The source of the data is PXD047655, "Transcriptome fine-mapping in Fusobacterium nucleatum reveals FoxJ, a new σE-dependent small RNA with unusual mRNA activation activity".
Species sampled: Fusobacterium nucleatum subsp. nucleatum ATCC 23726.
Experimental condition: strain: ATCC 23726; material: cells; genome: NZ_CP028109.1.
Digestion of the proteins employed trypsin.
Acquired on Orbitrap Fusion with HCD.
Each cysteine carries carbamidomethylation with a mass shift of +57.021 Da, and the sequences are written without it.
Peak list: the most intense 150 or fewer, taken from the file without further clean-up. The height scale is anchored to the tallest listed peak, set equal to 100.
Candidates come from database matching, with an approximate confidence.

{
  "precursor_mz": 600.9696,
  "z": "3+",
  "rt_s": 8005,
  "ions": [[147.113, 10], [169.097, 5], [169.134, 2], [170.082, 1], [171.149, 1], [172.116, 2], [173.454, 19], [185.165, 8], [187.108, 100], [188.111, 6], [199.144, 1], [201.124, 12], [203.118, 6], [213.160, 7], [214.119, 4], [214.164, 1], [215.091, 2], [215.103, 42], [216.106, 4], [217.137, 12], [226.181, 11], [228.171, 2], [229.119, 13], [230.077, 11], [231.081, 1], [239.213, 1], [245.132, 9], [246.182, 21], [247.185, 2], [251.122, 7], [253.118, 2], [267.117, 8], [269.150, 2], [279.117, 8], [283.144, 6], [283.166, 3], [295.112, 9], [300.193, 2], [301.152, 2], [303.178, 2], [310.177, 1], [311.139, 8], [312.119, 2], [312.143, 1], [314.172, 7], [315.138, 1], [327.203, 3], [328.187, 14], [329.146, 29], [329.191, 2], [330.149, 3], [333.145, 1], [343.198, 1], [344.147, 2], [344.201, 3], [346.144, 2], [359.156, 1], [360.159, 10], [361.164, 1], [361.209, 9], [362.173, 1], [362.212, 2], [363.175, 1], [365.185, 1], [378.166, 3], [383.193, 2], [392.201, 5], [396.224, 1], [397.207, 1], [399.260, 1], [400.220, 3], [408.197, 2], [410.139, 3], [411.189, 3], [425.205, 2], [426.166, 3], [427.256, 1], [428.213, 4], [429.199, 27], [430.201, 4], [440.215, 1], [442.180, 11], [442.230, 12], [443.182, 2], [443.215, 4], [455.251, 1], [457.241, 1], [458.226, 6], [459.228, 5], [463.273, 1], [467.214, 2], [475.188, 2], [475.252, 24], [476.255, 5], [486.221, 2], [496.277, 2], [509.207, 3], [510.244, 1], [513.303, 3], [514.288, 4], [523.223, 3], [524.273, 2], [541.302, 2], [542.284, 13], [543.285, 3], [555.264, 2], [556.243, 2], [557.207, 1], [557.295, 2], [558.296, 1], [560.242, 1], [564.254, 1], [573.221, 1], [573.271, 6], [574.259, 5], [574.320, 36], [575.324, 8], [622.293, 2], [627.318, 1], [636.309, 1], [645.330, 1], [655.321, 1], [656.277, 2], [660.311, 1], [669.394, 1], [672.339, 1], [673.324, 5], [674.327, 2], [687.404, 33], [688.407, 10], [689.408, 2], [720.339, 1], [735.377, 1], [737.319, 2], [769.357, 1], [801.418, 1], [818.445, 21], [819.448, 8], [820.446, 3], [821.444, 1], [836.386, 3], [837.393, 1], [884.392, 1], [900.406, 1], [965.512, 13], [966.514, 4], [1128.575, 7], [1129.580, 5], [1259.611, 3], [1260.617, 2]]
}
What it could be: {"DVVDIMYFMLVNDVK": 0.99}
Elemental formula: C82H129N17O24S2
Theoretical neutral mass: 1799.8838 Da
Source protein: ADP-L-glycero-D-manno-heptose-6-epimerase (hldD, Q8RIA5)
Protein positions: 226-240
Taxon: Fusobacterium nucleatum
Residues whose order the peaks leave open: D1-V2
Peak annotations: 147.113: y1 | 246.182: y2 | 361.209: y3 | 475.252: y4 | 574.320: y5 | 687.404: y6 | 818.445: y7 | 965.512: y8 | 1128.575: y9 | 1259.611: y10 | 215.103: b2 | 314.172: b3 | 429.199: b4 | 542.284: b5 | 673.324: b6 | 836.386: b7 | 228.171: y2-H2O | 343.198: y3-H2O | 457.241: y4-H2O | 458.226: y4-NH3 | 557.295: y5-NH3 | 669.394: y6-H2O | 801.418: y7-NH3 | 411.189: b4-H2O | 524.273: b5-H2O | 187.108: a2 | 514.288: a5 | 645.330: a6 | 171.149: VV-CO internal | 185.165: LV-CO internal | 199.144: VV internal | 201.124: DI-CO internal | 213.160: LV internal | 214.119: VN internal | 217.137: IM-CO internal | 229.119: DI internal | 230.077: ND internal | 245.132: IM internal | 251.122: FM-CO internal | 267.117: MY-CO internal | 279.117: FM internal | 283.144: YF-CO internal | 295.112: MY internal | 311.139: YF internal | 327.203: LVN internal | 328.187: VDI internal | 329.146: VND internal | 344.201: MLV internal | 360.159: DIM internal | 392.201: FML internal | 408.197: IMY internal | 427.256: VVDI internal | 428.213: VNDV internal | 442.180: MYF internal | 442.230: LVND internal | 459.228: VDIM internal | 523.223: DIMY internal | 555.264: IMYF internal | 573.221: MYFM internal | 188.111: a2 isotope | 214.164: LV internal isotope | 216.106: b2 isotope | 231.081: ND internal isotope | 247.185: y2 isotope | 312.143: YF internal isotope | 329.191: VDI internal isotope | 330.149: VND internal isotope | 361.164: DIM internal isotope | 362.212: y3 isotope | 430.201: b4 isotope | 443.182: MYF internal isotope | 476.255: y4 isotope | 543.285: b5 isotope | 558.296: y5-NH3 isotope | 575.324: y5 isotope | 674.327: b6 isotope | 688.407: y6 isotope | 689.408: y6 2nd isotope | 819.448: y7 isotope | 820.446: y7 2nd isotope | 821.444: y7 3rd isotope | 837.393: b7 isotope | 966.514: y8 isotope | 1129.580: y9 isotope | 1260.617: y10 isotope